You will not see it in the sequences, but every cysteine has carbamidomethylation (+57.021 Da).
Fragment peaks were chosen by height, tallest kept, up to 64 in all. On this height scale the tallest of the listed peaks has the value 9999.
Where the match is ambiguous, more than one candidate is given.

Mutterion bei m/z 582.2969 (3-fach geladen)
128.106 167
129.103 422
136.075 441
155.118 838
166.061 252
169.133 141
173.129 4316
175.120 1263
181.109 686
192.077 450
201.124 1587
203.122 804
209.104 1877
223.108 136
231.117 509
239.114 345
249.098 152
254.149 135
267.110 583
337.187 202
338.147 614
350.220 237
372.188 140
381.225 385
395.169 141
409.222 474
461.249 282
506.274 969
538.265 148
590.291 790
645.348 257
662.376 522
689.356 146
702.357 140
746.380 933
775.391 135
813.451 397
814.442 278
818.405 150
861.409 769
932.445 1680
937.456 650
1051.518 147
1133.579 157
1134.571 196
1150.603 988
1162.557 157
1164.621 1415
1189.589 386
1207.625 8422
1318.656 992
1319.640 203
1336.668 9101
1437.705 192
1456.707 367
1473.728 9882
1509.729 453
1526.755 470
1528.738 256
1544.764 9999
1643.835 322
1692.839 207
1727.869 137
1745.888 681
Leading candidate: TVAHEGPVYERPYAR (0.99)
Chemical formula: C78H117N23O23 | Monoisotopic mass: 1743.8693 Da | Explained intensity: 80% | Backbone bonds with an ion: 10 of 14 | Protein: Phosphoribosylformylglycinamidine synthase subunit PurL (purL, A0ABY3Z3V4) | Position in protein: 378-392 | Taxon: Streptomyces rimosus | Neutral mass: 1743.869 Da
Annotated peaks:
ion	m/z
immonium Y	136.075
a(2)	173.129
y(1)	175.120
int. AH-CO	181.109
b(2)	201.124
int. AH	209.104
int. HE-CO	239.114
int. HE-H2O	249.098
b(3)-H2O	254.149
int. HE	267.110
int. AHE	338.147
a(4)	381.225
int. AHEG	395.169
b(4)	409.222
y(4)	506.274
b(5)	538.265
y(5)-NH3	645.348
y(5)	662.376
y(7)-NH3	937.456
y(9)-NH3	1133.579
y(9)	1150.603
y(10)	1207.625
b(12)-H2O	1318.656
b(12)-NH3	1319.640
b(12)	1336.668
y(12)-NH3	1456.707
y(12)	1473.728
y(13)-H2O	1526.755
y(13)	1544.764
y(14)	1643.835

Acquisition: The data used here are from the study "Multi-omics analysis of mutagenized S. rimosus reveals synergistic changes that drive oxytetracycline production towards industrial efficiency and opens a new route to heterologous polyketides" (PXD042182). The material is from Streptomyces rimosus subsp. rimosus. Recorded for this sample: material: cells. Digestion of the proteins employed trypsin. The instrument in this experiment was Q Exactive HF. Peaks come from MaxQuant's processed lists, in which most multiply charged fragments are given as 1+.